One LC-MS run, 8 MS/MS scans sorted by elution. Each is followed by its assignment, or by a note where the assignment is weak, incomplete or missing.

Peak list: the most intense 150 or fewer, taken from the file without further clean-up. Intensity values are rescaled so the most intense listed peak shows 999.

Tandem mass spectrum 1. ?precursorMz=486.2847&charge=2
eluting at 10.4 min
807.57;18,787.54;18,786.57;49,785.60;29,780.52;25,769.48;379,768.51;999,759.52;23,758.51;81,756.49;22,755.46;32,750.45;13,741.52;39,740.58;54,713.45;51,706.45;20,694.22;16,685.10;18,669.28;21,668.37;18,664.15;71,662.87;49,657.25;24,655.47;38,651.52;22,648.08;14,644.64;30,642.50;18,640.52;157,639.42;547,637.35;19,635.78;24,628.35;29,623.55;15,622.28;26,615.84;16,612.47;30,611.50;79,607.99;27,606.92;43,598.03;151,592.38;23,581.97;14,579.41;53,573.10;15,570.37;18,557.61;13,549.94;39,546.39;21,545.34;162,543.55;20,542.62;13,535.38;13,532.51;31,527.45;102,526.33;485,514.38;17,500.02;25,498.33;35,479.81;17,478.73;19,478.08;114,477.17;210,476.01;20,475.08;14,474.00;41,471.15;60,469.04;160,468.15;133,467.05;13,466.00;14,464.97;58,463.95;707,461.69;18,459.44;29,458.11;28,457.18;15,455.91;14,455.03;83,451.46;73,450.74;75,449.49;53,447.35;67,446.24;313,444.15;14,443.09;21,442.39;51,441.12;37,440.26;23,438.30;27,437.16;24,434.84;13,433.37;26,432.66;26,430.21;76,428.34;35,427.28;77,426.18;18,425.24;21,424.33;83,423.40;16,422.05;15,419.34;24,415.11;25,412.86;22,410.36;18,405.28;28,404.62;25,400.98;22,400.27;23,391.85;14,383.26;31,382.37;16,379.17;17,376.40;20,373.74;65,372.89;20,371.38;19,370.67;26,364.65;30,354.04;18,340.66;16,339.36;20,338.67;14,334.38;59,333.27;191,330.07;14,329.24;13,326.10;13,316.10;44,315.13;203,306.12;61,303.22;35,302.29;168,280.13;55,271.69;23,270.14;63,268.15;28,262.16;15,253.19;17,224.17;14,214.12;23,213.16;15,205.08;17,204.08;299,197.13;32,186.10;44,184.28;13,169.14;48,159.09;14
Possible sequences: {"GRNVVLEK[Carbamidomethyl]": "leaning", "GRNVVLE[Carbamidomethyl]K": "doubtful"}
Localization is not certain.
Explained peaks, taking the likeliest candidate: 197.13 (b_2-NH3); 204.08 (y_1); 214.12 (b_2); 315.13 (y_2-H2O); 333.27 (y_2); 427.28 (b_4); 446.24 (y_3); 447.35 (y_3 13C); 477.17 (parent-H2O++); 526.33 (b_5); 527.45 (b_5 13C); 545.34 (y_4); 546.39 (y_4 13C); 639.42 (b_6); 640.52 (b_6 13C); 758.51 (y_6); 759.52 (y_6 13C); 768.51 (b_7); 769.48 (b_7 13C)

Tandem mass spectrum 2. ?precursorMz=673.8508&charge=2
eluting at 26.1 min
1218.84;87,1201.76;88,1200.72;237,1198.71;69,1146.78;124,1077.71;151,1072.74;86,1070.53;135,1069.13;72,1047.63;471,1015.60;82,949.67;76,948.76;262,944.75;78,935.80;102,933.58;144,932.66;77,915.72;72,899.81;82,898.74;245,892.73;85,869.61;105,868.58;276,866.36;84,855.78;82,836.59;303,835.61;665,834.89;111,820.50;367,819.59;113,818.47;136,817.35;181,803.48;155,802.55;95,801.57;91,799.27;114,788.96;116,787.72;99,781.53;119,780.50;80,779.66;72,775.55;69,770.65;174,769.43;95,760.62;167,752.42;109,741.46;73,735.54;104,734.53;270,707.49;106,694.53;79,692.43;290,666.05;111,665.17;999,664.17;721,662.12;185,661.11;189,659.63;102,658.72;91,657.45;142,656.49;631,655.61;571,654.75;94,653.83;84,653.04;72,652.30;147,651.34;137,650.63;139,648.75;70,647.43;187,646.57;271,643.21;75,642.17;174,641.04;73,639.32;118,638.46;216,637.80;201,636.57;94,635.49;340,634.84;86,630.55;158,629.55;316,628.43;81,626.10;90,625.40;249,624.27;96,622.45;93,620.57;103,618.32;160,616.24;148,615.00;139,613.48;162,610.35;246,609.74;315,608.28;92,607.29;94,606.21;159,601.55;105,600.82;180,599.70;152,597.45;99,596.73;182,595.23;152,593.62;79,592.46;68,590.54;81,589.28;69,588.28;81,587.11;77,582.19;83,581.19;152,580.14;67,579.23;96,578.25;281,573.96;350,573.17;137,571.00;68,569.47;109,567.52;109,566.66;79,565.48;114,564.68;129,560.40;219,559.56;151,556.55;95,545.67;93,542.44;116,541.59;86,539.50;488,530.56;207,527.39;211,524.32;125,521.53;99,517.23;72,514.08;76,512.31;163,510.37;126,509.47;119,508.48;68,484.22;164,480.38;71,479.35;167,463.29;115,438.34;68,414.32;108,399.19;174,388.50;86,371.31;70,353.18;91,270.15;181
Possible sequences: {"SLVNLQNN[Deamidated]SQTK": "leaning", "SLVNLQNNSQ[Deamidated]TK": "doubtful"}
Localization is not certain.
Protein: Uncharacterized protein YdjO (ydjO, O34759); Location: 56-67
Explained peaks, taking the likeliest candidate: 414.32 (b_4); 463.29 (y_4); 509.47 (b_5-H2O); 510.37 (b_5-NH3); 527.39 (b_5); 560.40 (y_5-H2O); 573.96 (y_10++); 638.46 (b_6-NH3); 639.32 (b_6-NH3 13C); 655.61 (b_6); 665.17 (parent-H2O++); 692.43 (y_6); 741.46 (a_7); 769.43 (b_7); 803.48 (y_7-NH3); 820.50 (y_7); 933.58 (y_8); 1047.63 (y_9); 1146.78 (y_10); 1200.72 (b_11); 1201.76 (b_11 13C)

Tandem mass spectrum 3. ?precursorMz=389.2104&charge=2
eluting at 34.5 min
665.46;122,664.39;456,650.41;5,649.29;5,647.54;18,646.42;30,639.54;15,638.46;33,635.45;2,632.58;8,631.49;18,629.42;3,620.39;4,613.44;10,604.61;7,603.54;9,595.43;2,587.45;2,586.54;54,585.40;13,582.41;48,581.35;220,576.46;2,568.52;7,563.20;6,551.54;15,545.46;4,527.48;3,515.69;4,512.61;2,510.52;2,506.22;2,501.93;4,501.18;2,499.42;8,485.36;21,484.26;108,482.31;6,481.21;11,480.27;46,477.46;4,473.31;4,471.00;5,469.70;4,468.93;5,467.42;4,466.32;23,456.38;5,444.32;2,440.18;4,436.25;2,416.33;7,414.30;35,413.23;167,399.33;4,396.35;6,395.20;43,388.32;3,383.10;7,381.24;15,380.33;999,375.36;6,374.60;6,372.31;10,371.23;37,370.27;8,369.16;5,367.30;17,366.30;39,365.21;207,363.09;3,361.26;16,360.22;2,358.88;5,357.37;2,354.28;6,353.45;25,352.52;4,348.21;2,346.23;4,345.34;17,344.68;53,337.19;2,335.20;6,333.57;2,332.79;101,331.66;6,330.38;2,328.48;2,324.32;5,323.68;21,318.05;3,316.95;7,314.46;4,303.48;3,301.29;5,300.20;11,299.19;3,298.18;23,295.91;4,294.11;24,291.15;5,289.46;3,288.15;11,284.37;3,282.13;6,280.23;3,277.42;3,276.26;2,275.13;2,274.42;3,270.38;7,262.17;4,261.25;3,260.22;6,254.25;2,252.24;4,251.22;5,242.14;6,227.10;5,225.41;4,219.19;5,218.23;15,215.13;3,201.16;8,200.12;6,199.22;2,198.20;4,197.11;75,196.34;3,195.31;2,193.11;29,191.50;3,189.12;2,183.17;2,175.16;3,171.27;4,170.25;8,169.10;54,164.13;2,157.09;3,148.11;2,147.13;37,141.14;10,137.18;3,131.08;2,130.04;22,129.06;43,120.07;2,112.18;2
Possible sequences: {"[Delta:H(2)C(2)]-IGTDAFK": "tentative"}
Explained peaks: 129.06 (y_1-H2O); 147.13 (y_1); 169.10 (a_2); 197.11 (b_2); 294.11 (y_2); 298.18 (b_3); 365.21 (y_3); 366.30 (y_3 13C); 380.33 (parent-H2O++); 395.20 (b_4-H2O); 396.35 (b_4-H2O 13C); 413.23 (b_4); 414.30 (b_4 13C); 466.32 (b_5-H2O); 467.42 (b_5-H2O 13C); 480.27 (y_4); 481.21 (y_4 13C); 484.26 (b_5); 485.36 (b_5 13C); 581.35 (y_5); 582.41 (y_5 13C); 638.46 (y_6); 639.54 (y_6 13C)

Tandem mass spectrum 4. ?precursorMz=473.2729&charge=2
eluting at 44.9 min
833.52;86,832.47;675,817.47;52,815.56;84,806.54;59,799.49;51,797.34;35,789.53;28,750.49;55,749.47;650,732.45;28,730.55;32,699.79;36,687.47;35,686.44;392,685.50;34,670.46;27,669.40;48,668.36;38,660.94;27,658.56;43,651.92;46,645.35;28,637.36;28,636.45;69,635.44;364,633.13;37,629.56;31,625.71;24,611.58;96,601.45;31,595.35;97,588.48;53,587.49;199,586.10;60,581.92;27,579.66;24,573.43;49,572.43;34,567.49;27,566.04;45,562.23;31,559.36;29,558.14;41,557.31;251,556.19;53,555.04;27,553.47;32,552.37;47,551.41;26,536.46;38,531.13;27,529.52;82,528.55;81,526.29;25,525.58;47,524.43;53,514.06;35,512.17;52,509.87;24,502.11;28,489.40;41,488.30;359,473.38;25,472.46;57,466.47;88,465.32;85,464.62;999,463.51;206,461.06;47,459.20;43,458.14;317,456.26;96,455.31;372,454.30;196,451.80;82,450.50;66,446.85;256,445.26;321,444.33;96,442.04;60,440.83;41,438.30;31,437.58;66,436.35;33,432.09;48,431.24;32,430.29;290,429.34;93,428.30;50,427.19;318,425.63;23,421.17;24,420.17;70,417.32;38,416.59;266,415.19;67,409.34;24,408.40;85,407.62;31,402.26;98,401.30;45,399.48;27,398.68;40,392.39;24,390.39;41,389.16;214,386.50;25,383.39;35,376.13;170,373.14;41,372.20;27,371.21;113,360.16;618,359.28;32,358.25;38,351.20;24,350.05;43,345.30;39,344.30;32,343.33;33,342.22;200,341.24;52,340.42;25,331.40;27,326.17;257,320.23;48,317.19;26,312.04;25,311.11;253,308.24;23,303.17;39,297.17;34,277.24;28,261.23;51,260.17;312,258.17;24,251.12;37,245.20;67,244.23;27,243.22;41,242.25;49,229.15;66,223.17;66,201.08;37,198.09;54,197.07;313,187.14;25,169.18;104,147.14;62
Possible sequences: {"[Delta:H(2)C(2)]-IGNFVEIK": "leaning"}
Explained peaks: 147.14 (y_1); 169.18 (a_2); 197.07 (b_2); 260.17 (y_2); 311.11 (b_3); 371.21 (y_3-H2O); 389.16 (y_3); 458.14 (b_4); 459.20 (b_4 13C); 464.62 (parent-H2O++); 488.30 (y_4); 489.40 (y_4 13C); 557.31 (b_5); 558.14 (b_5 13C); 635.44 (y_5); 636.45 (y_5 13C); 686.44 (b_6); 687.47 (b_6 13C); 749.47 (y_6); 750.49 (y_6 13C); 799.49 (b_7)

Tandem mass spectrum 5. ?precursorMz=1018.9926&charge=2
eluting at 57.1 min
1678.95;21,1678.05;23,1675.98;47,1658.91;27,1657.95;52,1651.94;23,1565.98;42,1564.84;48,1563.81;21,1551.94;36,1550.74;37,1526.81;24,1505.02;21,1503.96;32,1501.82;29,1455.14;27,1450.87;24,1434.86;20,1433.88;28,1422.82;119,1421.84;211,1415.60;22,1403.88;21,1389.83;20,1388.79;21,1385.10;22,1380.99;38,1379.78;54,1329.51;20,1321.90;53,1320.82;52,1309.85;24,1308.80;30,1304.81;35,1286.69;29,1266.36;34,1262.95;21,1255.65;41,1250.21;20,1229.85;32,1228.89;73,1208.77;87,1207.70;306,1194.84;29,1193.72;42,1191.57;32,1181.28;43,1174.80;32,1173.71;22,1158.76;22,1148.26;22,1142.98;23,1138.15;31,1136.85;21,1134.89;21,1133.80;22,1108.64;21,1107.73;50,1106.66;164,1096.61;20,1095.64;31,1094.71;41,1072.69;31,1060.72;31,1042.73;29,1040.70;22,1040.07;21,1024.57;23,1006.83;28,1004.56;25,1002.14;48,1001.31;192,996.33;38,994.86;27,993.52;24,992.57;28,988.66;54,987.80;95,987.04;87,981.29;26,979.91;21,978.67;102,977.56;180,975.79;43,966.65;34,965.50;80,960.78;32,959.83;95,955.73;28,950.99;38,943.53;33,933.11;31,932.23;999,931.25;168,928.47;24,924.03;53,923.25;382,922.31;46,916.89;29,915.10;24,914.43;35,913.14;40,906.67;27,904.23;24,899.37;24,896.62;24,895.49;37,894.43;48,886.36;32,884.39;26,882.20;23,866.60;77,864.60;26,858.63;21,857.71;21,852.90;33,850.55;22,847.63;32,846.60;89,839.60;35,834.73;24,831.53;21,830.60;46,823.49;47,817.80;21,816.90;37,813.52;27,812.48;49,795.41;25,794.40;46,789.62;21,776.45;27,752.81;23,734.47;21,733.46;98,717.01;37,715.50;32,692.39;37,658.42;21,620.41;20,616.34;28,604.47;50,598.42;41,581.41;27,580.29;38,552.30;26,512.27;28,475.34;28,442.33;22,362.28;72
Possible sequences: {"SSPNTETLTQ[Deamidated]MIEEISQK": "confident"}
PTMs: deamidation on Q10; Chemical formula: C84H141N21O35S; Theoretical neutral mass: 2035.9620 Da; Bond coverage: 12 of 17; Protein: UPF0435 protein YfkK (yfkK, O35019); Location: 2-19
Explained peaks: 362.28 (y_3); 475.34 (y_4); 598.42 (b_6-H2O); 604.47 (y_5); 616.34 (b_6); 715.50 (y_6-H2O); 733.46 (y_6); 734.47 (y_6 13C); 812.48 (b_8-H2O); 846.60 (y_7); 847.63 (y_7 13C); 923.25 (y_16-H2O++); 932.23 (y_16++); 977.56 (y_8); 978.67 (y_8 13C); 1106.66 (y_9); 1107.73 (y_9 13C); 1173.71 (b_11-H2O); 1191.57 (b_11); 1207.70 (y_10); 1208.77 (y_10 13C); 1286.69 (b_12-H2O); 1304.81 (b_12); 1320.82 (y_11); 1321.90 (y_11 13C); 1421.84 (y_12); 1422.82 (y_12 13C); 1651.94 (y_14); 1657.95 (b_15-H2O)

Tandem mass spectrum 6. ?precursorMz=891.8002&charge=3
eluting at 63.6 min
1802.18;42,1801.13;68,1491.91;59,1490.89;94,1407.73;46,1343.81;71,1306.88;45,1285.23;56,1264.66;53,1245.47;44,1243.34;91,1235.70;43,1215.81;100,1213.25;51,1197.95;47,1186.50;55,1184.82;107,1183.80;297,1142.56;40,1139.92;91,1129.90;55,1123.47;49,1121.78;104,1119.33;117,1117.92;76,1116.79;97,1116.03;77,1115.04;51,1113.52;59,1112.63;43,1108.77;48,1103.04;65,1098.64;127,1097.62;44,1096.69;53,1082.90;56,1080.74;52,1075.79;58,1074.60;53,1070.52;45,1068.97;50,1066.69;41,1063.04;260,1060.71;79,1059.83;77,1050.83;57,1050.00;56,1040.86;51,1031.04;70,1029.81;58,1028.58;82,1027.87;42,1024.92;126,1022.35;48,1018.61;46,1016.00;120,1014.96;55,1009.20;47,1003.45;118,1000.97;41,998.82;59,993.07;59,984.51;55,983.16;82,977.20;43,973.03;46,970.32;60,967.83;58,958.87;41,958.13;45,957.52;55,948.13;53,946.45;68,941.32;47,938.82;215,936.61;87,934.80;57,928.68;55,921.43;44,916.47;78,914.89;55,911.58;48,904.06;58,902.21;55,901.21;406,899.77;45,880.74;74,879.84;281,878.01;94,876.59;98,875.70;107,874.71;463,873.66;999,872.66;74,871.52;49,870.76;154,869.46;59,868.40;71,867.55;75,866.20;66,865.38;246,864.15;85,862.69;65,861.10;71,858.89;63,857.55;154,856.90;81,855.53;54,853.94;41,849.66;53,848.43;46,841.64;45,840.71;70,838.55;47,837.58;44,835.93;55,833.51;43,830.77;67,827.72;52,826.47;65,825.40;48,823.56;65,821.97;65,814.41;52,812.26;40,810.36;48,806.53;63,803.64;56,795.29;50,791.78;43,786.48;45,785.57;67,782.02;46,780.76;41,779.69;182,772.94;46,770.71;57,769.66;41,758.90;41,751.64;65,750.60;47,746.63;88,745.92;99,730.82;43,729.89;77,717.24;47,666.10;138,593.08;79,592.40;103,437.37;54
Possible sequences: {"ALN[Deamidated]GMDSLLSIVQM[Oxidation]PGGVPVATTSIGK": "fairly confident"}
PTMs: deamidation on N3 and oxidation on M14; Chemical formula: C115H197N29O39S2; Theoretical neutral mass: 2672.3765 Da; Bond coverage: 8 of 26; Protein: N5-carboxyaminoimidazole ribonucleotide mutase (purE, P12044); Location: 92-118
Explained peaks: 592.40 (y_13++); 666.10 (y_14++); 745.92 (b_14++); 779.69 (y_16++); 803.64 (b_8); 870.76 (y_18-H2O++); 873.66 (y_9); 874.71 (y_9 13C); 879.84 (y_18++); 901.21 (b_18++); 1003.45 (b_10); 1098.64 (b_11-H2O); 1116.79 (b_11); 1117.92 (b_11 13C); 1183.80 (y_13); 1184.82 (y_13 13C); 1215.81 (b_12); 1343.81 (b_13); 1490.89 (b_14); 1491.91 (b_14 13C); 1801.13 (b_18); 1802.18 (b_18 13C)

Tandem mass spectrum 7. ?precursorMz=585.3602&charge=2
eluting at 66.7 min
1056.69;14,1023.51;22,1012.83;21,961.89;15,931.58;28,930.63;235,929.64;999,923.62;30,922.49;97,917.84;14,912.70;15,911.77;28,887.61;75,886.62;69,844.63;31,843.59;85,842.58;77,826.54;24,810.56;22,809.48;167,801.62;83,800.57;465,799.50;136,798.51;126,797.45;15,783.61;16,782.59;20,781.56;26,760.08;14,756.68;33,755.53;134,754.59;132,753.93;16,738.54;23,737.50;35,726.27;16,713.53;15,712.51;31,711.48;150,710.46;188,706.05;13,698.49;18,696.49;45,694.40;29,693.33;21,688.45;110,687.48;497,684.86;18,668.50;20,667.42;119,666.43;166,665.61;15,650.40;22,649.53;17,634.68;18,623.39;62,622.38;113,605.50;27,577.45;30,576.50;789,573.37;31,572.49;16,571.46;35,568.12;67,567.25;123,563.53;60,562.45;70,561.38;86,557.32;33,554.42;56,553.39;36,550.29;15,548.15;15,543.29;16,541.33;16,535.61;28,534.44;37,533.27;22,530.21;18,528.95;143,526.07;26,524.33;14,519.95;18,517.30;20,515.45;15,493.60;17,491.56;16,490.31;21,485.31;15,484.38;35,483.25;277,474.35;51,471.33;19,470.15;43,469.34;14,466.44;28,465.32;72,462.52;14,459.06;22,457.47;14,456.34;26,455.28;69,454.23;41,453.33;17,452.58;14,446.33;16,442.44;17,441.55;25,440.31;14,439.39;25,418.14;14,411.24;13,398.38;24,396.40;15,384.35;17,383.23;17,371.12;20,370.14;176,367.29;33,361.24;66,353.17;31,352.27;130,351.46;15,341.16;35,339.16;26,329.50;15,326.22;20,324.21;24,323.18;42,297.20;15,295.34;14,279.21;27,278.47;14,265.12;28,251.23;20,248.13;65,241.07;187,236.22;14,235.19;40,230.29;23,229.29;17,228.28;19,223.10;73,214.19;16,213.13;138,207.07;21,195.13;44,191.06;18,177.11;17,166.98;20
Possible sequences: {"[Delta:H(2)C(2)]-LTELVNILTK": "leaning"}
Explained peaks: 213.13 (a_2); 223.10 (b_2-H2O); 241.07 (b_2); 248.13 (y_2); 352.27 (b_3-H2O); 353.17 (b_3-H2O 13C); 361.24 (y_3); 370.14 (b_3); 371.12 (b_3 13C); 455.28 (a_4); 474.35 (y_4); 483.25 (b_4); 484.38 (b_4 13C); 576.50 (parent-H2O++); 687.48 (y_6); 688.45 (y_6 13C); 696.49 (b_6); 800.57 (y_7); 801.62 (y_7 13C); 809.48 (b_7); 810.56 (b_7 13C); 922.49 (b_8); 923.62 (b_8 13C); 929.64 (y_8); 930.63 (y_8 13C); 1023.51 (b_9)

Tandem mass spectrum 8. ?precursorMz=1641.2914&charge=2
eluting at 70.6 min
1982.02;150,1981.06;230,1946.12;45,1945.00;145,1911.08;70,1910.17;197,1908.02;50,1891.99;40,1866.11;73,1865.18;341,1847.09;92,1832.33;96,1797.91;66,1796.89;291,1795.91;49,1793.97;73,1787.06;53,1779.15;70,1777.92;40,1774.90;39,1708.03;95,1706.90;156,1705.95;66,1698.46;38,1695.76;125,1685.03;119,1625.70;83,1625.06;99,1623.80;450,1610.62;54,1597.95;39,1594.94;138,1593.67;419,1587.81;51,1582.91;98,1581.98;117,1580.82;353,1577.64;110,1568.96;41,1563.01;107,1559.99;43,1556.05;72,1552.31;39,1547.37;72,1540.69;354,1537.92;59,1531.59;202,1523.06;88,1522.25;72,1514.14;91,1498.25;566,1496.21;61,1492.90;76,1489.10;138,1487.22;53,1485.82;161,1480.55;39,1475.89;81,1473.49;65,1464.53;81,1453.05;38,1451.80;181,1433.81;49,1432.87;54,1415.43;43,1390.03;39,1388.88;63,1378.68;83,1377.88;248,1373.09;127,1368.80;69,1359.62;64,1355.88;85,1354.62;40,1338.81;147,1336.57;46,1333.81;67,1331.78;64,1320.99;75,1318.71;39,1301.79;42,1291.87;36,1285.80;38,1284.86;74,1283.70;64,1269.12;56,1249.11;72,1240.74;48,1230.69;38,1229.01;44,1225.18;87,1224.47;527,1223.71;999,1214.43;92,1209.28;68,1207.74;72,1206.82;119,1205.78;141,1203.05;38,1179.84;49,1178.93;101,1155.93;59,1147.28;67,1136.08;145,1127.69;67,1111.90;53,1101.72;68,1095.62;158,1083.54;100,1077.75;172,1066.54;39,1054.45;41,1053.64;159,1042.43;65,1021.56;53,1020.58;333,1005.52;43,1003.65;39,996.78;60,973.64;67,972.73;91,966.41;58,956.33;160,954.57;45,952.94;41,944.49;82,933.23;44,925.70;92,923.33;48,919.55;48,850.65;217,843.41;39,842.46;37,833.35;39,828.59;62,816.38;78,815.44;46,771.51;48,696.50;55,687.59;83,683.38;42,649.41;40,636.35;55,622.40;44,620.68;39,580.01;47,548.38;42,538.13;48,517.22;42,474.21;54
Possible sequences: {"ATDLQSIQDEISALTDEIDGISNRTEFN[Deamidated]GK": "leaning", "ATDLQSIQDEISALTDEIDGISN[Deamidated]RTEFNGK": "doubtful"}
Localization is not certain.
Protein: Flagellin (hag, P02968); Location: 106-135
Explained peaks, taking the likeliest candidate: 696.50 (y_6); 944.49 (a_9); 954.57 (b_9-H2O); 1053.64 (y_9); 1054.45 (y_9 13C); 1083.54 (b_10-H2O); 1101.72 (b_10); 1205.78 (y_11-H2O); 1206.82 (y_11-H2O 13C); 1223.71 (y_11); 1283.70 (b_12-H2O); 1301.79 (b_12); 1338.81 (y_12); 1451.80 (y_13); 1485.82 (b_14); 1568.96 (b_15-H2O); 1580.82 (y_14); 1581.98 (y_14 13C); 1695.76 (y_15); 1796.89 (y_16); 1797.91 (y_16 13C); 1891.99 (y_17-H2O); 1981.06 (y_18); 1982.02 (y_18 13C)

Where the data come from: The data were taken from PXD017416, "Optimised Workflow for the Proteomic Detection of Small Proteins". organism=Bacillus subtilis subsp. subtilis str. 168. Conditions of this sample: strain: 168 trp+; material: cells (intracellular proteins); extract: Lys-C digest; method: LTQ Orbitrap Elite, CID. Fragmentation = CID. Fragment m/z values are accurate only to about 0.5.